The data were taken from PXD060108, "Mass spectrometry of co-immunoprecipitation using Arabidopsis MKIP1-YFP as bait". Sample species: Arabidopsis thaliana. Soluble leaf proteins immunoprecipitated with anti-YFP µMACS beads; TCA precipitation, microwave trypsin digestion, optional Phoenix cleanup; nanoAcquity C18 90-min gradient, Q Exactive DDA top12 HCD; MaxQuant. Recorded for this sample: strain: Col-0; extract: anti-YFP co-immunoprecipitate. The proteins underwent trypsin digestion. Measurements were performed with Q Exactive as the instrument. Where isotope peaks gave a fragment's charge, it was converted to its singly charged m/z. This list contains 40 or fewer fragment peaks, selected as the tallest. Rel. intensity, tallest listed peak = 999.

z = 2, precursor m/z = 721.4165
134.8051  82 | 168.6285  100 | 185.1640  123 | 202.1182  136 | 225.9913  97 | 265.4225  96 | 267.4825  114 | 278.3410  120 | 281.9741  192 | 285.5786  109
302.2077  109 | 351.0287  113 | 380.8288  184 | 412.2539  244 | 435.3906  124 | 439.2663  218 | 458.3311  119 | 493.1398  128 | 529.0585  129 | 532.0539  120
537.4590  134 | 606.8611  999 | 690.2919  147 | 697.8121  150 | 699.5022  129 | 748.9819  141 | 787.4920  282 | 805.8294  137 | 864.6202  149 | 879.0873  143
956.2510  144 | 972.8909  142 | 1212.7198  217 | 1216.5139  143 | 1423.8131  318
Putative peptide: QTPQTVVSDLLIK
Conf.: about even, 60%
Alternatives: other - about even, 40%
Measured neutral mass: 1440.818 Da
Annotation:
y11 2+: 606.8611
y7: 787.4920
y11: 1212.7198
a2: 202.1182